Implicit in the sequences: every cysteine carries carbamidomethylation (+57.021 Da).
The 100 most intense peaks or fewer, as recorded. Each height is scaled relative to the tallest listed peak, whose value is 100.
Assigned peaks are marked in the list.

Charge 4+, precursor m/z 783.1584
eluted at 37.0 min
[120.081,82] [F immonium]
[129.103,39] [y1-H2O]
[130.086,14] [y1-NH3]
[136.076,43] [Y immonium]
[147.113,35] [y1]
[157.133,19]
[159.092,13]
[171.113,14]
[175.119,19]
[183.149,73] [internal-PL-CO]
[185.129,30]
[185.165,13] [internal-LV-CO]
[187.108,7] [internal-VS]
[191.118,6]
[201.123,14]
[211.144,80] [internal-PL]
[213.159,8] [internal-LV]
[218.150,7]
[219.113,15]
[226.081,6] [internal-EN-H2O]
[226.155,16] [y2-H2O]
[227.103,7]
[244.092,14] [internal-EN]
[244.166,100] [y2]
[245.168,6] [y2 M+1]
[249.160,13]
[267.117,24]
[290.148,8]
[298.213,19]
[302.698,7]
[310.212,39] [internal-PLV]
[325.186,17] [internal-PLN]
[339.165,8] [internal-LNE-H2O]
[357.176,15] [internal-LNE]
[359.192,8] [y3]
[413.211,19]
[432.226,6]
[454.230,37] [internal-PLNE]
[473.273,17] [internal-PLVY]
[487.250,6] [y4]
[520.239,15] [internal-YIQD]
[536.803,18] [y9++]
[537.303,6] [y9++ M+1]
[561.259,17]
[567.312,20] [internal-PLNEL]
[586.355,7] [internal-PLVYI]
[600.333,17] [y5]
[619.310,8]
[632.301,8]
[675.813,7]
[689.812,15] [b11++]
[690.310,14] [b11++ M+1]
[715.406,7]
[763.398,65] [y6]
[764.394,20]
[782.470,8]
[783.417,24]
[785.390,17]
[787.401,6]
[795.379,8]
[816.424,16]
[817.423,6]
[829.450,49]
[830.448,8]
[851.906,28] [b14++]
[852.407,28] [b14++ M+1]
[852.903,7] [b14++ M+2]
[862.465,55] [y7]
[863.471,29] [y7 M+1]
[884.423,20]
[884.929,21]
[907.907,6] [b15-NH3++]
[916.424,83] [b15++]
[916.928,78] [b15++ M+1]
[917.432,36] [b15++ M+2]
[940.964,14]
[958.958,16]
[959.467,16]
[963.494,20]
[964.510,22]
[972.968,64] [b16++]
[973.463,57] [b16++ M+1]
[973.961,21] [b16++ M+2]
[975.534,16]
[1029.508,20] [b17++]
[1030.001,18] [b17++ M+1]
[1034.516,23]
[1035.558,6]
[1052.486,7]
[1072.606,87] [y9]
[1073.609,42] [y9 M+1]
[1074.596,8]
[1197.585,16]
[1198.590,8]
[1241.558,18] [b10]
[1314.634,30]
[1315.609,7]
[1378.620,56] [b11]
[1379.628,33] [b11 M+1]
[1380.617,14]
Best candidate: FRVVSM[+15.9949]DENFHPLNELIPLVYIQDPK (99%)
Modifications: oxidation on M6
Formula: C144H221N35O41S
Calculated mass: 3128.6005 Da
Intensity explained: 69%
Backbone bonds with an ion: 13 of 25
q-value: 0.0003
From protein: Alpha-2-macroglobulin (A2M, P01023)
Protein positions: 146-171
Species: Homo sapiens
Order not shown by the fragments: F1-F10, P12-N14, P18-L19

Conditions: The sample derives from Homo sapiens. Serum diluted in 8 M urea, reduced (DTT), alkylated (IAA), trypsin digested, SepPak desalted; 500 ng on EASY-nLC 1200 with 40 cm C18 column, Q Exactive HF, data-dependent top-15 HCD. Conditions of this sample: material: serum; clinical group: HLA-conferred type 1 diabetes risk. Proteins were cut into peptides with trypsin. Recorded with HCD fragmentation (instrument: Q Exactive HF).